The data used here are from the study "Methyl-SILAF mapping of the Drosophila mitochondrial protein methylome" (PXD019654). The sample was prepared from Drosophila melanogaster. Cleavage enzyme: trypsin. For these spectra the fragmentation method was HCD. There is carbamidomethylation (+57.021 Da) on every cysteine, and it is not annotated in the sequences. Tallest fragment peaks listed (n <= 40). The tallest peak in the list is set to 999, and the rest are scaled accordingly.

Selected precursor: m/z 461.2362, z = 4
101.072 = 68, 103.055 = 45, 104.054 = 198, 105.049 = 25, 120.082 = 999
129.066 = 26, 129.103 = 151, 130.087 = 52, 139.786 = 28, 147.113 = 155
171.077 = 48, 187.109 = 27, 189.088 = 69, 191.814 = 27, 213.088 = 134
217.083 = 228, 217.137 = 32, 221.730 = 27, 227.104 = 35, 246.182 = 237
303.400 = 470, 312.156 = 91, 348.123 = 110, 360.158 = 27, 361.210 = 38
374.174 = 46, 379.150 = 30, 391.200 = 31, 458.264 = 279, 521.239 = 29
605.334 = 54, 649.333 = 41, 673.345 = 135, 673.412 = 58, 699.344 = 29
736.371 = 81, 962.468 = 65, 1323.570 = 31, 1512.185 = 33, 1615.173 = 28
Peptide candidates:
  TDMLKFPEFQFPDVK (prob. 99%)
Modified residues: none
Monoisotopic mass: 1840.9070 Da
Share of listed intensity explained: 73%
Cleavages seen: 9 of 14
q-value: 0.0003
Source protein: ATP synthase-coupling factor 6, mitochondrial (ATPsynCF6, Q24407)
Position in protein: 83-97
Organism: Drosophila melanogaster
Neutral mass: 1840.916 Da
Residues whose order the peaks leave open: T1-D2, L4-F6, P7-E8, F9-Q10
Peaks accounted for: 120.082 imm(F); 458.264 y4; 246.182 y2; 217.083 b2; 104.054 imm(M); 147.113 y1; 129.103 y1-H2O; 213.088 internal-PD; 348.123 b3; 312.156 internal-PDV; 736.371 b6; 189.088 a2; 101.072 imm(Q); 962.468 b8; 605.334 y5; 130.087 y1-NH3; 374.174 internal-FPE; 361.210 y3; 227.104 internal-PE; 521.239 internal-FPEF; 360.158 internal-DML